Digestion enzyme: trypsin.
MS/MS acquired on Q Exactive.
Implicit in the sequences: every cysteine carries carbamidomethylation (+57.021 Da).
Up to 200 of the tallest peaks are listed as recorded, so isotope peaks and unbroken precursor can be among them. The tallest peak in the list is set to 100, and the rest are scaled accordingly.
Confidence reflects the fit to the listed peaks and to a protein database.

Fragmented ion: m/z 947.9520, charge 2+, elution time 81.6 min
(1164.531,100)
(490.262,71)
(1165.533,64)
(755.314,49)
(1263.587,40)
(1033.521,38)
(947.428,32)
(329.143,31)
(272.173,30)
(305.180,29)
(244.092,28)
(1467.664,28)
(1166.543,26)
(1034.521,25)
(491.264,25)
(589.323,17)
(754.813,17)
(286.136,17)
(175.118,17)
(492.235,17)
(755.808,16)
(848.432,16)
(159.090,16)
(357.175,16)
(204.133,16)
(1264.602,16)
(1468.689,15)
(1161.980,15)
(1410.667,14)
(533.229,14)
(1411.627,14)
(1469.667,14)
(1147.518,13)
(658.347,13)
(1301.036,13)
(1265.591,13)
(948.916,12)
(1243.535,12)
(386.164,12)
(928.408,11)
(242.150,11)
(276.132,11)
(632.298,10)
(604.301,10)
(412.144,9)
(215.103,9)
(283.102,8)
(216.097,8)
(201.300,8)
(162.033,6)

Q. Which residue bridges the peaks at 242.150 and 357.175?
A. Here the gap is 115.025, a match for aspartate (D) with its residue mass of 115.027.

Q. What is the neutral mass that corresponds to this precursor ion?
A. 1893.889 Da = 2 × (m/z − 1.00728).

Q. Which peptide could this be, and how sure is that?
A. {"AAVDAGFVSNDMQVGQTGK": "near certain"}

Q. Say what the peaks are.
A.
y11	1164.531
y5	490.262
y11+i	1165.533
y12	1263.587
y3	305.180
DAG internal	244.092
y14	1467.664
y11+2i	1166.543
y5+i	491.264
y6	589.323
AVD internal	286.136
y8	848.432
b4	357.175
y2	204.133
y13	1410.667
y11-NH3	1147.518
b3	242.150
AGF internal	276.132
b7	632.298
a7	604.301
VD internal	215.103

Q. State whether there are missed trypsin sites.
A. None.

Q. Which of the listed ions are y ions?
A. y2, y3, y5, y6, y8, y11, y12, y13 and y14.

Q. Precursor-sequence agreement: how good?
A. The m/z calculates to 947.9518, so the error is +0.2 ppm.